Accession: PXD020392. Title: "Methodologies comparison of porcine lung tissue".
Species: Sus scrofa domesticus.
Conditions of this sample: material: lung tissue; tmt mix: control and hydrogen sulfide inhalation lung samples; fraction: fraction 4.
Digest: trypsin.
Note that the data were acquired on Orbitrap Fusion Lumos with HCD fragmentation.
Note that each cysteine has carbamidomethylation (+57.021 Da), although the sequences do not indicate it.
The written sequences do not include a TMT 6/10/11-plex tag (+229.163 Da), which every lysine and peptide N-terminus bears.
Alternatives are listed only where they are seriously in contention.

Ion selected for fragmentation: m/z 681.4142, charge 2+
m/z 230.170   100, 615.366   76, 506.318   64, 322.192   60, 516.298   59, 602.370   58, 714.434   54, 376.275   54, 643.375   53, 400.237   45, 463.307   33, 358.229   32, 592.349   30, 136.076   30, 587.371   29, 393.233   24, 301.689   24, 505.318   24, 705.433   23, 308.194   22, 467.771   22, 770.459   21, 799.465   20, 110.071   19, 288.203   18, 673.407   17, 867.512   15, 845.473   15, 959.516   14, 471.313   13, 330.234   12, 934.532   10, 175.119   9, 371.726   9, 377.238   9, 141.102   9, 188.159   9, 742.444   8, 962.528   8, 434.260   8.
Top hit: QIWSLEK, 0.90
Mods: only the fixed ones | Formula: C58[13C]8H106N12[15N]2O16 | Calculated mass: 1360.8120 Da | Precursor mass error: +1.3 ppm | Share of listed intensity explained: 22% | Cleavages seen: 5 of 6 | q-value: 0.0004 | Order not shown by the fragments: S4-L5
Peak identities:
376.275	y1
505.318	y2
705.433	y4
358.229	b1
471.313	b2
330.234	a1
230.170	intact tag
Further peaks fit a co-eluting peptide: YLHVGYIVPPAPEK (3+), giving b2 506.318, y3 602.370, b3 643.375, y4 673.407, b4 742.444, y5 770.459, b5 799.465, y6 867.512, b6 962.528